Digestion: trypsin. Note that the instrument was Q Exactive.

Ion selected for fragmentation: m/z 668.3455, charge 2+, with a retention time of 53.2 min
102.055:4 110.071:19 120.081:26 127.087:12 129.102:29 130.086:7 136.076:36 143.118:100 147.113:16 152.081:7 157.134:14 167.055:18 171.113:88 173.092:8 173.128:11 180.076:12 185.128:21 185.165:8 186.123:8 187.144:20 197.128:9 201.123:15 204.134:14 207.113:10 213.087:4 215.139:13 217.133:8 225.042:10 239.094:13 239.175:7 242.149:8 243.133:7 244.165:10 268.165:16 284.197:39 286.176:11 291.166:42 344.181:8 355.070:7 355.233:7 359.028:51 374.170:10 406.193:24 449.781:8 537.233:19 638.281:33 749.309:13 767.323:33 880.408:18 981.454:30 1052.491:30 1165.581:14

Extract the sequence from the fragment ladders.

The precursor appears at m/z 668.3455 with charge 2+; its neutral mass is 1334.676 Da.

The y ions, taken from the C-terminus, build up from water plus a proton (19.018):
y1 147.113: +128.095 = K
y2 204.134: +57.021 = G
y3 291.166: +87.032 = S
y4 406.193: +115.027 = D
y5 537.233: +131.040 = M
y6 638.281: +101.048 = T
y7 767.323: +129.042 = E
y8 880.408: +113.085 = L/I
y9 981.454: +101.046 = T
y10 1052.491: +71.037 = A
y11 1165.581: +113.090 = L/I
Difference between MH+ and the last y ion: 170.10 = a mass that would fit A + V, or G + L/I

b series (read from the N-terminus; start 1.007, a proton):
b2 171.113: +170.106 = a mass that would fit A + V, or G + L/I
b3 284.197: +113.084 = L/I
b4 355.233: +71.036 = A

Partial sequence: <170.106>LATLETMDSGK. Read L as L or I.

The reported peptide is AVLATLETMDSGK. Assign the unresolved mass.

170.106 Da is AV, whose residues add up to 170.106.
Calculated mass 1334.675 Da; observed 1334.676 Da.

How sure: very strong
Peak annotations: 102.055: imm E | 129.102: y(1)-H2O | 130.086: y(1)-NH3 | 143.118: a(2) | 147.113: y(1) | 157.134: internal LA-CO | 171.113: b(2) | 173.092: internal AT | 185.128: internal LA | 186.123: y(2)-H2O | 187.144: internal TL-CO | 197.128: internal TL-H2O | 204.134: y(2) | 215.139: internal TL | 243.133: internal LE | 268.165: internal LAT-H2O | 284.197: b(3) | 286.176: internal LAT | 291.166: y(3) | 344.181: internal TLE | 355.233: b(4) | 406.193: y(4) | 537.233: y(5) | 638.281: y(6) | 749.309: y(7)-H2O | 767.323: y(7) | 880.408: y(8) | 981.454: y(9) | 1052.491: y(10) | 1165.581: y(11)